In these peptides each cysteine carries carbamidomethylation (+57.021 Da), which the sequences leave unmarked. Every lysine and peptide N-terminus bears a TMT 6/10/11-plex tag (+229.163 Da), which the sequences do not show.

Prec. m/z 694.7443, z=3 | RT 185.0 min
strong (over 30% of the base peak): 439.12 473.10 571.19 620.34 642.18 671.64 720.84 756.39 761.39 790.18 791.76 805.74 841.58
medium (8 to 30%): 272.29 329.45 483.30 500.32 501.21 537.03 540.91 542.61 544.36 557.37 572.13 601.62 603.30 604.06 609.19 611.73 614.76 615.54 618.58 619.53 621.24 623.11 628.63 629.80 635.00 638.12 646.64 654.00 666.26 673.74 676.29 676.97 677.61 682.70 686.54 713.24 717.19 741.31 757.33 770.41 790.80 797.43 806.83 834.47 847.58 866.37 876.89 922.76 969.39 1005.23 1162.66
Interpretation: LQTAFPLLDLVAAVEPR
P(correct): 0.99
Molecular formula: C94[13C]4H161N22[15N]O26
Explained intensity: 37%
Cleavages seen: 8 of 16
Source protein: Actin binding protein (PAPYR_5280, A0ABQ8UHQ0)
Position in protein: 451-467
Peptide ends: one end was not made by the enzyme
Matched peaks:
mz,ion
500.32,y4
571.19,y5
642.18,y6
741.31,y7
969.39,y9
646.64,y12++
790.18,b5
557.37,b8++
614.76,b9++
671.64,b10++
791.76,b13++
841.58,b14++
720.84,b11++ or y13++
756.39,b12++ or y14++
501.21,y4 isotope

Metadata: Sample organism: Paratrimastix pyriformis. Enzymatic digestion was performed using trypsin. Instrument = Orbitrap Fusion; fragmentation = CID. The fragment scans are low resolution (about ±0.5 m/z).